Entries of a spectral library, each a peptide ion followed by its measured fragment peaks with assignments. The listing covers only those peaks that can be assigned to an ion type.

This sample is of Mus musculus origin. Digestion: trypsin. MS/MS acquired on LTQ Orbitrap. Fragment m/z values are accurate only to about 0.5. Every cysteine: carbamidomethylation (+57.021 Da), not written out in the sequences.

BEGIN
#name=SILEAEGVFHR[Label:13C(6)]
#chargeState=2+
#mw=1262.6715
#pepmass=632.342
314.2	30 b3+
443.4	15 b4+
465.3	78 y3+
466.5	16 y3+ M+1
476.1	20 y8++
532.3	59 y9++
621.5	100 y5+
622.6	42 y5+ M+1
623.5	66 precursor-H2O++
750.5	74 y6+
821.6	86 y7+
822.7	45 y7+ M+1
950.6	51 y8+
1063.6	22 y9+
END
Confidence: 99%